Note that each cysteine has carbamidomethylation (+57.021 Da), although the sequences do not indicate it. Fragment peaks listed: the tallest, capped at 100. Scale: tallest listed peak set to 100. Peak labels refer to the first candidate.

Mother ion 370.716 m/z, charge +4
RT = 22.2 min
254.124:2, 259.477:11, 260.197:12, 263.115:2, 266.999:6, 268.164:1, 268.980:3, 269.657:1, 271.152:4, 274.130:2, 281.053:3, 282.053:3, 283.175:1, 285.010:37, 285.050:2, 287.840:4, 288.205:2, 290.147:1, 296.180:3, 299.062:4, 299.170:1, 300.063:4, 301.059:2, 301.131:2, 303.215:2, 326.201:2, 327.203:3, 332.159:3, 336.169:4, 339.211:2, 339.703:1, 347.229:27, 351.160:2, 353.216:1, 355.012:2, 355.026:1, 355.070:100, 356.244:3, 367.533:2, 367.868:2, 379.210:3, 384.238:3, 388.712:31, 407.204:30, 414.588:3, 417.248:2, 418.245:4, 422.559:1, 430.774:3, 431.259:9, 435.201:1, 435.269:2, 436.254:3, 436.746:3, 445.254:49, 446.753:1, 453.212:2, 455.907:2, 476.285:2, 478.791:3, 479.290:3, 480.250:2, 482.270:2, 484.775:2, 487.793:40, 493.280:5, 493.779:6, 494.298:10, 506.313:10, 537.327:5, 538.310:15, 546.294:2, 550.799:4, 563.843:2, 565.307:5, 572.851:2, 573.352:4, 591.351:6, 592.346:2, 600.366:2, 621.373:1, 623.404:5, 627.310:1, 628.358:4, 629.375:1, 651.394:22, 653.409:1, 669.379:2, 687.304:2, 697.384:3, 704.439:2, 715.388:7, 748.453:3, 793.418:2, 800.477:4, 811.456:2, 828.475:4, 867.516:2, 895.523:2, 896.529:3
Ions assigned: y2 at 260.20 | y3 at 347.23 | y4 at 494.30 | y5 at 591.35 | y5^2+ at 296.18 | y6 at 704.44 | y7^2+ at 430.77 | y8^2+ at 487.79 | y9^2+ at 537.33 | y10^2+ at 572.85 | y11^2+ at 621.37 | y11^3+ at 414.59 | b3 at 336.17 | b4 at 407.20 | b7^2+ at 388.71 | b7^3+ at 259.48 | b8^2+ at 445.25 | b9^2+ at 493.78 | y4-H2O at 476.29 | y8-H2O^2+ at 478.79 | y10-H2O^2+ at 563.84 | b8-H2O^2+ at 436.25 | b8-NH3^2+ at 436.75 | b9-H2O^2+ at 484.78 | a4 at 379.21 | PAV internal at 268.16 | NR internal at 271.15 | PFS internal at 332.16 | NRL internal at 384.24 | PAVNR internal at 538.31 | PAVNRL internal at 651.39 | y8-H2O^2+ isotope at 479.29 | y10^2+ isotope at 573.35
Possible identities:
  THPAVNRLPFSLK (secure)
Mods: none; Formula: C68H110N20O17; Share of listed intensity explained: 51%; Bonds covered: 10 of 12; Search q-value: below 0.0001; Protein's organism: Myxococcus xanthus; Neutral mass: 1478.835 Da; Residues the ladder does not order: T1-H2, L12-K13

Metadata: Source organism: Myxococcus xanthus DK 1622. Recorded for this sample: strain: DK1622 background; material: cells. Cleaved with trypsin. For these measurements the instrument was Orbitrap Exploris 480 and fragmentation was done by HCD.